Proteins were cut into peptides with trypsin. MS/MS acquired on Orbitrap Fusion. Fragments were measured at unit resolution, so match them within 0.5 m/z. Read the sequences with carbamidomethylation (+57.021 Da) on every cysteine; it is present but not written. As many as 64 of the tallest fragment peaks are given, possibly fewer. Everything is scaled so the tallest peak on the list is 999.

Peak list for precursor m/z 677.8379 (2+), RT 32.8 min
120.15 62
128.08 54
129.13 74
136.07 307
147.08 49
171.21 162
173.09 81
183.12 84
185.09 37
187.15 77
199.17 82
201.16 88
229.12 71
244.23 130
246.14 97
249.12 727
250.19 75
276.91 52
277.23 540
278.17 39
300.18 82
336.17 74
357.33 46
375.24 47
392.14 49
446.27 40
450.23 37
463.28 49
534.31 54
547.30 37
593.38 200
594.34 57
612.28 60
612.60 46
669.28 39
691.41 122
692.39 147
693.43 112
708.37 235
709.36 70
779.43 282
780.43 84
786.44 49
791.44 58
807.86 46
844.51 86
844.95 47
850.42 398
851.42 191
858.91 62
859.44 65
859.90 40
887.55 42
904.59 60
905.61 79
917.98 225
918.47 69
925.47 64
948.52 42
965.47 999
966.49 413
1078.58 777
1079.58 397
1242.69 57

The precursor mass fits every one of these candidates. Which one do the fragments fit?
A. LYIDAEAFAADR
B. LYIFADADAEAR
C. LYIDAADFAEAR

Best fit: C

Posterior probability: 0.99
Assignments: 120.15 = imm F, 136.07 = imm Y, 229.12 = y2-NH3, 246.14 = y2, 249.12 = a2, 277.23 = b2, 357.33 = y3-H2O, 375.24 = y3, 446.27 = y4, 593.38 = y5, 594.34 = y5 iso1, 691.41 = y6-NH3, 708.37 = y6, 709.36 = y6 iso1, 779.43 = y7, 780.43 = y7 iso1, 850.42 = y8, 851.42 = y8 iso1, 948.52 = y9-NH3, 965.47 = y9, 966.49 = y9 iso1, 1078.58 = y10, 1079.58 = y10 iso1